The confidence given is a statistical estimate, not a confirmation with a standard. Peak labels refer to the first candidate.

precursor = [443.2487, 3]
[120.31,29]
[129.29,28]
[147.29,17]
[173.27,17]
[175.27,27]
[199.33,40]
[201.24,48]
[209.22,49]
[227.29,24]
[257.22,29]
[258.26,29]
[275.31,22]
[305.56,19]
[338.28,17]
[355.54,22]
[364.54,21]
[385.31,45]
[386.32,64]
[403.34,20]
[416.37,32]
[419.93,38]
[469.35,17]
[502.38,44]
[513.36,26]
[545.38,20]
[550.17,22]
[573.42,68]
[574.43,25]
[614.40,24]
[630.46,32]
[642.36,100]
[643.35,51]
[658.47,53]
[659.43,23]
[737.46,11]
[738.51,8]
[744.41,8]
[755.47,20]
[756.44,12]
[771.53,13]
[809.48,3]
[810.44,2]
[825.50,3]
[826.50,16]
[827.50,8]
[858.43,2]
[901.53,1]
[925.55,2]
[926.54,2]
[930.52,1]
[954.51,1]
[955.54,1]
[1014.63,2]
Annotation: y1 +K = 147.29 | y2 +Q = 275.31 | y3 +Q = 403.34 | y4 +V = 502.38 | y5 +A = 573.42 | b3 +DLR = 385.31 | b4 +Q = 513.36 | b5 +E = 642.36 | b6 +L = 755.47 | b7 +A = 826.50 | b8 +V = 925.55 | y3-NH3 = 386.32 | b6-H2O = 737.46 | b7-NH3 = 809.48 | a2 = 201.24 | y2-H2O or b4++ = 257.22 | y5 isotope = 574.43 | b5 isotope = 643.35 | b6 isotope = 756.44 | b7 isotope = 827.50
Rank 1: DLRQELAVQQK - near certain, 99%
PTMs: none; Molecular formula: C56H98N18O19; Monoisotopic mass: 1326.7256 Da; Share of listed intensity explained: 50%; Bonds covered: 8 of 10; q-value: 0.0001; Measured neutral mass: 1326.724 Da

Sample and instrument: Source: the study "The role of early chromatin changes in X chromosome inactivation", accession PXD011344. Taxonomy: Mus musculus. Sample conditions: strain: TX1072 female embryonic stem cell line or derived clone; material: embryonic stem cell nuclear extract; extract: anti-FLAG immunoprecipitation, on-bead digest. Digestion enzyme: trypsin. Note that the data were acquired on Orbitrap Fusion with HCD fragmentation. Fragment tolerance: 0.5 m/z.